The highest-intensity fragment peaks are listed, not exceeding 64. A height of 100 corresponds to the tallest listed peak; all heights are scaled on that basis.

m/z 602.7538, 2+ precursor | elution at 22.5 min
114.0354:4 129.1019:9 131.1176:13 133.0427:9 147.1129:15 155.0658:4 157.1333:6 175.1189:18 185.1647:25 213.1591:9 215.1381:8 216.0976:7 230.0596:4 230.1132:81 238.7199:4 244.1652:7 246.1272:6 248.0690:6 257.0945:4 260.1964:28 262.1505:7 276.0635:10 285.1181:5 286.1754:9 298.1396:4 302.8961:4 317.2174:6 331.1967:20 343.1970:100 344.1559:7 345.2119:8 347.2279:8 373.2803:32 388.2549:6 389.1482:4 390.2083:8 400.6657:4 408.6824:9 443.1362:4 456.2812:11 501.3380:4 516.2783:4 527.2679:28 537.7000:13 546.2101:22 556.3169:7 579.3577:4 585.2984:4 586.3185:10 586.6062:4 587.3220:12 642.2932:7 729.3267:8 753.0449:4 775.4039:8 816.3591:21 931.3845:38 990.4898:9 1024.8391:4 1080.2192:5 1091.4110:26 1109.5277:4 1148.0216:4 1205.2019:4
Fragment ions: y8+ at 931.3845, y4+ at 527.2679, y9+ at 1091.4110, y9++ at 546.2101, y7+ at 816.3591, y1+ at 175.1189, y9-NH3++ at 537.7000, y7++ at 408.6824, imm(C(cam)) at 133.0427, y3+ at 390.2083, y6+ at 729.3267, y5+ at 642.2932, y2+ at 262.1505, a2+ at 246.1272, b3+ at 389.1482
Proposed sequence: IC(+57.02)DSSDHQSR
Match confidence: secure, 99%
Modified residues: carbamidomethylation on C2
Elemental formula: C45H73N17O20S
Calculated mass: 1203.4938 Da
Precursor error: -0.7 ppm
Bonds covered: 9 of 9
Source protein: CUB and zona pellucida-like domain-containing protein 1 (CUZD1, Q86UP6)
Position in protein: 502-511
Organism: Homo sapiens
Precursor neutral mass: 1203.493 Da

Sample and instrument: The sample was taken from Homo sapiens. Recorded for this sample: clinical group: histologically normal; time: adult; material: pancreas; extract: basic reversed-phase peptide fractionation; method: basic reversed-phase fractionation, LTQ Orbitrap Elite; fraction: 03. Fragmentation type: HCD.